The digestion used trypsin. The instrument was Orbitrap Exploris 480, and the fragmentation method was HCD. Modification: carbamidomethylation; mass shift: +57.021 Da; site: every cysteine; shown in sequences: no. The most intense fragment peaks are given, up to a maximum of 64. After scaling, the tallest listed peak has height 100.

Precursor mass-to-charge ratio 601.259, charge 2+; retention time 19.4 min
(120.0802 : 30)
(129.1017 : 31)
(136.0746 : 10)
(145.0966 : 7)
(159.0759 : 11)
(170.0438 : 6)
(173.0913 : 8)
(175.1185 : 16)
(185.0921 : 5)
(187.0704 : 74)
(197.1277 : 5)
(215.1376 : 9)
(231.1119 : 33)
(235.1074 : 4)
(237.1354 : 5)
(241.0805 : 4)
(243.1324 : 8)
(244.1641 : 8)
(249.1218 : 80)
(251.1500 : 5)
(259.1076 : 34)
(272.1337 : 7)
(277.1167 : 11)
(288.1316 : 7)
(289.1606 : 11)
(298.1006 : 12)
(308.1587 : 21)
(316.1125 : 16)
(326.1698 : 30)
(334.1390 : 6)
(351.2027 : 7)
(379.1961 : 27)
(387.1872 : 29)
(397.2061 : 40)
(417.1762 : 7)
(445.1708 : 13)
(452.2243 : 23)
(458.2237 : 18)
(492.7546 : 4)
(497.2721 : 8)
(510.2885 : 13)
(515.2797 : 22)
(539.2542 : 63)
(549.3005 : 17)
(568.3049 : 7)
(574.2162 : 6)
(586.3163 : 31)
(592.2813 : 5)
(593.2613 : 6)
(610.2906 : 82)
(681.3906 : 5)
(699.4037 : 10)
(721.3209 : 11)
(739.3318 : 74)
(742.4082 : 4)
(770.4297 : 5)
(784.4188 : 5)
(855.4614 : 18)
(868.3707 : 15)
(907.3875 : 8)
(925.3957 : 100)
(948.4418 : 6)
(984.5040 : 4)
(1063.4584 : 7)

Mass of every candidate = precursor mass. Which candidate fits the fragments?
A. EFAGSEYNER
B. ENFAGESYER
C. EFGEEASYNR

Choice C, EFGEEASYNR.

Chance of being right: 0.99
Fragment ions: 120.0802 [imm(F)], 136.0746 [imm(Y)], 159.0759 [internal AS], 175.1185 [y1], 187.0704 [internal GE], 249.1218 [a2], 259.1076 [b2-18], 272.1337 [y2-17], 277.1167 [b2], 289.1606 [y2], 298.1006 [internal GEE-18], 316.1125 [internal GEE], 334.1390 [b3], 445.1708 [b4-18], 452.2243 [y3], 539.2542 [y4], 574.2162 [b5-18], 592.2813 [y5-18], 593.2613 [y5-17], 610.2906 [y5], 721.3209 [y6-18], 739.3318 [y6], 868.3707 [y7], 907.3875 [y8-18], 925.3957 [y8]